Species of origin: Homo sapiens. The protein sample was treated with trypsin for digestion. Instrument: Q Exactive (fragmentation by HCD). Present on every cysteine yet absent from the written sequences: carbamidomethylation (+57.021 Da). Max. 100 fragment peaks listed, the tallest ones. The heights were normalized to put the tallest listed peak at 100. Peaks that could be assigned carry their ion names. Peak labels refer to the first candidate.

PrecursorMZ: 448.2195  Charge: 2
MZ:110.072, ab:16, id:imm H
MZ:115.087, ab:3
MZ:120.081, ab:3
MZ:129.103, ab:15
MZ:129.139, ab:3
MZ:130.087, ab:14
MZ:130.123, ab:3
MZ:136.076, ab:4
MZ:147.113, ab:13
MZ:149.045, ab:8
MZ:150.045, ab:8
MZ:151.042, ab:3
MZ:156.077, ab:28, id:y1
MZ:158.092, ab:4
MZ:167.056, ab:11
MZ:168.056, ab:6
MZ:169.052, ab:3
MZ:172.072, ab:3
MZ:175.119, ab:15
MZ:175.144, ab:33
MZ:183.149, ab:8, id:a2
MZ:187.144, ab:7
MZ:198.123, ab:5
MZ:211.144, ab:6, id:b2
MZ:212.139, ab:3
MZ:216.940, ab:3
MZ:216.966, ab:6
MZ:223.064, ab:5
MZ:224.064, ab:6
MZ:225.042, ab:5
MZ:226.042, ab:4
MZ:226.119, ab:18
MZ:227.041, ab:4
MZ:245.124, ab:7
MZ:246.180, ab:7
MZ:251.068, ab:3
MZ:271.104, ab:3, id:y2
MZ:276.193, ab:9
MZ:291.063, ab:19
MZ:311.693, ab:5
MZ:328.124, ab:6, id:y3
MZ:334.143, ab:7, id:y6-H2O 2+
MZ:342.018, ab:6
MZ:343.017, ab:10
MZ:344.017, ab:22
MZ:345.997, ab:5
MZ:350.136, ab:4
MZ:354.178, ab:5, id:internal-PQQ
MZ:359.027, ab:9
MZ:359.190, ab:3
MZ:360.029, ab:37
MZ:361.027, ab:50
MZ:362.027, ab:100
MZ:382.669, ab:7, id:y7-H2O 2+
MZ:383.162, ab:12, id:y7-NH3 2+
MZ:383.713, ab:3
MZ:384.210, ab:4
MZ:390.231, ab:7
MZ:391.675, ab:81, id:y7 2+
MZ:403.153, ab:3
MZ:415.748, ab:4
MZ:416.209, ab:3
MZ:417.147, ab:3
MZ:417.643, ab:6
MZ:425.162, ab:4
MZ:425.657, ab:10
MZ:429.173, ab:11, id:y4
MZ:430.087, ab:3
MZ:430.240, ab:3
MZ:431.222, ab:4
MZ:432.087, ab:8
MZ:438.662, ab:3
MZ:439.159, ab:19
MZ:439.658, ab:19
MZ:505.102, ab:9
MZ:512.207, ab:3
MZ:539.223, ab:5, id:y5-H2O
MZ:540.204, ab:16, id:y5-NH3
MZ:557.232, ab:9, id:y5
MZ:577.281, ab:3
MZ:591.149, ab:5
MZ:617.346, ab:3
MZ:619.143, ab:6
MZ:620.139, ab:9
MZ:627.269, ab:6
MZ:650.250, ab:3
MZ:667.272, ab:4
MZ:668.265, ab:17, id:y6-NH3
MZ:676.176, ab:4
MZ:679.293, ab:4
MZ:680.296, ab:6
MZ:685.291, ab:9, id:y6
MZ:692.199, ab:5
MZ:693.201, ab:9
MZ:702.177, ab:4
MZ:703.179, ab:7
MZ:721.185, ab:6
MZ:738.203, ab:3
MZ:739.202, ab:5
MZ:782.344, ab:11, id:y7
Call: LPQQTGDH, 99%
PTMs: none; Explained intensity: 26%; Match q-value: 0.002; Protein match: Stimulator of interferon genes protein (STING1, Q86WV6); Protein positions: 225-232; Protein's organism: Homo sapiens; Precursor neutral mass: 894.424 Da; Cleavage: one end was not made by the enzyme; Order not fixed by the main ion series: none